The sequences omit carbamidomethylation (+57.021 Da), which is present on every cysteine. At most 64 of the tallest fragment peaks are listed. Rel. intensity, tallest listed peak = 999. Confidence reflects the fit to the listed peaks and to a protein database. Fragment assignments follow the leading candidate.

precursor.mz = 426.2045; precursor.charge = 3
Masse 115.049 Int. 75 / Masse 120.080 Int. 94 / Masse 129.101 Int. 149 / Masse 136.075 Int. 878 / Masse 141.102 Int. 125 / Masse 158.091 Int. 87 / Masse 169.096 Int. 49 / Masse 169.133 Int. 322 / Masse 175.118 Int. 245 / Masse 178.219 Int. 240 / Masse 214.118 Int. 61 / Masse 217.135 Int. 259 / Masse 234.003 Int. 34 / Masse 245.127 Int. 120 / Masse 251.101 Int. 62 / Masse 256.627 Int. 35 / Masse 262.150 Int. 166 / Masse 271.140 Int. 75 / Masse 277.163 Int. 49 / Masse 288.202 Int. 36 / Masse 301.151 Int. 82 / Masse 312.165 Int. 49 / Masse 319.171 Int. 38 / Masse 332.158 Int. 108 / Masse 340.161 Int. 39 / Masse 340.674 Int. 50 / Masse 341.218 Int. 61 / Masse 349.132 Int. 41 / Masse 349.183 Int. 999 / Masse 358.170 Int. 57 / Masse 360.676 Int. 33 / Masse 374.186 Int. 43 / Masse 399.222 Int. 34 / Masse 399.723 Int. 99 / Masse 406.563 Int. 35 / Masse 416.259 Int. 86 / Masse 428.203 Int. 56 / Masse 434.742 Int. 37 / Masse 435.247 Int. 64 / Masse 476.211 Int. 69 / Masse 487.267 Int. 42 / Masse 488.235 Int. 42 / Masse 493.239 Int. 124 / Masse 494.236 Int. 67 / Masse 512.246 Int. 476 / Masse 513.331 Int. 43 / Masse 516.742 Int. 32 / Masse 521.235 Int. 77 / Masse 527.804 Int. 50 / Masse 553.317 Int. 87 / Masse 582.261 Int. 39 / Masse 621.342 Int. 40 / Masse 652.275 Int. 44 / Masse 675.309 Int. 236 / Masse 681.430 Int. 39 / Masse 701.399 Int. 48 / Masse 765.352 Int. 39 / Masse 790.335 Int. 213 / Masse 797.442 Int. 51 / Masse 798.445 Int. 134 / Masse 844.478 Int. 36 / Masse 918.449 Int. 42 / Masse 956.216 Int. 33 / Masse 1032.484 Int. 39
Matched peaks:
* 349.18 = y3
* 136.08 = immonium Y
* 512.25 = y4
* 217.14 = a2
* 175.12 = y1
* 675.31 = y5
* 790.34 = y6
* 262.15 = y2
* 332.16 = y3-NH3
* 158.09 = y1-NH3
* 521.24 = int. K(gg)DY
* 494.24 = y4-H2O
* 251.10 = int. YS
* 358.17 = int. K(gg)D
* 652.28 = int. MK(gg)DY
* 374.19 = int. MK(gg)
* 487.27 = b3
* 1032.48 = y7
* 765.35 = b5
* 582.26 = y8++
* 256.63 = y4++
* 516.74 = y7++
Top hit: LMK(gg)DYYSSR
Confidence: confident
Modified residues: a diglycine remnant of ubiquitin on K3
Calculated monoisotopic mass: 1275.5918 Da
Protein's organism: Homo sapiens

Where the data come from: The origin of the sample is Homo sapiens. The sample: strain: HEK293T; material: cells; extract: K-ε-GG ubiquitin remnant peptide enrichment. Cleaved with trypsin. These are HCD spectra acquired on Orbitrap Fusion Lumos.